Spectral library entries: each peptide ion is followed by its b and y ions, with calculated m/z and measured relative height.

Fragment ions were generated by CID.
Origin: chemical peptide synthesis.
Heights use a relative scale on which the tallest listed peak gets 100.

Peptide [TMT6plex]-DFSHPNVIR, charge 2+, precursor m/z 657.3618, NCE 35
288.20 (5) (y(2)+)
345.20 (61) (b(1)+)
358.68 (6) (b(4)++)
368.22 (2) (y(6)++)
387.27 (6) (y(3)+)
407.21 (2) (b(5)++)
464.23 (72) (b(6)++)
485.27 (4) (y(8)++)
492.27 (25) (b(2)+)
501.31 (6) (y(4)+)
513.76 (91) (b(7)++)
570.31 (36) (b(8)++)
579.30 (58) (b(3)+)
598.37 (100) (y(5)+)
716.36 (98) (b(4)+)
735.43 (34) (y(6)+)
813.41 (2) (b(5)+)
822.46 (40) (y(7)+)
927.45 (8) (b(6)+)
969.53 (73) (y(8)+)
1026.52 (20) (b(7)+)
1139.60 (45) (b(8)+)

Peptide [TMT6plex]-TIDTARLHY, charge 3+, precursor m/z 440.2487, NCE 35
182.08 (16) (y(1)+)
319.14 (5) (y(2)+)
331.22 (1) (b(1)+)
380.71 (51) (y(6)++)
432.22 (4) (y(3)+)
444.30 (8) (b(2)+)
494.76 (1) (y(8)++)
500.80 (27) (b(7)++)
559.33 (37) (b(3)+)
569.33 (100) (b(8)++)
588.33 (2) (y(4)+)
659.36 (1) (y(5)+)
660.38 (2) (b(4)+)

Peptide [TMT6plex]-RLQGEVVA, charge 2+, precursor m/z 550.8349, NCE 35
189.12 (3) (y(2)+)
342.72 (2) (b(4)++)
386.27 (3) (b(1)+)
407.24 (50) (b(5)++)
456.78 (44) (b(6)++)
499.36 (1) (b(2)+)
506.31 (100) (b(7)++)
627.41 (1) (b(3)+)
715.40 (1) (y(7)+)
813.48 (6) (b(5)+)
912.55 (17) (b(6)+)

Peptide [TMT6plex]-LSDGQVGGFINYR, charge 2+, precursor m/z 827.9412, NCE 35
343.25 (9) (b(1)+)
430.29 (9) (b(2)+)
452.23 (2) (y(3)+)
463.25 (2) (y(8)++)
527.28 (4) (y(9)++)
545.31 (78) (b(3)+)
565.31 (2) (y(4)+)
602.33 (4) (b(4)+)
712.38 (3) (y(5)+)
730.39 (17) (b(5)+)
769.40 (6) (y(6)+)
829.46 (2) (b(6)+)
886.48 (5) (b(7)+)
925.49 (7) (y(8)+)
943.50 (8) (b(8)+)
1053.55 (3) (y(9)+)
1090.57 (10) (b(9)+)
1110.57 (100) (y(10)+)
1203.66 (4) (b(10)+)
1225.60 (7) (y(11)+)
1312.63 (15) (y(12)+)
1317.70 (5) (b(11)+)
1480.76 (5) (b(12)+)

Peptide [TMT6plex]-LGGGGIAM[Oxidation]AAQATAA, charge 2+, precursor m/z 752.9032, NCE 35
684.42 (100) (b(6)+)
1044.57 (100) (b(10)+)
1172.63 (50) (b(11)+)

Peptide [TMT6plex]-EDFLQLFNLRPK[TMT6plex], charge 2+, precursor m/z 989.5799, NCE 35
359.21 (15) (b(1)+)
376.28 (9) (y(1)+)
473.33 (55) (y(2)+)
474.24 (100) (b(2)+)
558.86 (2) (y(7)++)
621.31 (39) (b(3)+)
622.89 (2) (y(8)++)
629.43 (18) (y(3)+)
679.43 (4) (y(9)++)
734.39 (44) (b(4)+)
742.51 (21) (y(4)+)
753.42 (99) (b(10)++)
801.95 (8) (b(11)++)
810.48 (47) (y(11)++)
856.56 (36) (y(5)+)
862.45 (69) (b(5)+)
975.53 (47) (b(6)+)
1003.62 (49) (y(6)+)
1116.71 (45) (y(7)+)
1122.60 (25) (b(7)+)
1236.65 (19) (b(8)+)
1244.77 (50) (y(8)+)
1349.73 (17) (b(9)+)
1357.85 (26) (y(9)+)
1504.92 (78) (y(10)+)
1505.83 (93) (b(10)+)
1602.88 (6) (b(11)+)
1619.95 (18) (y(11)+)

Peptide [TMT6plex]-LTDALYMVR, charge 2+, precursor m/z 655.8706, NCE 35
274.19 (1) (y(2)+)
343.25 (11) (b(1)+)
376.71 (8) (y(6)++)
405.23 (2) (y(3)+)
434.22 (1) (y(7)++)
444.30 (5) (b(2)+)
559.33 (85) (b(3)+)
568.29 (6) (y(4)+)
630.37 (12) (b(4)+)
681.38 (4) (y(5)+)
743.45 (31) (b(5)+)
752.41 (100) (y(6)+)
867.44 (8) (y(7)+)
906.51 (31) (b(6)+)
968.49 (30) (y(8)+)
1037.55 (21) (b(7)+)
1136.62 (15) (b(8)+)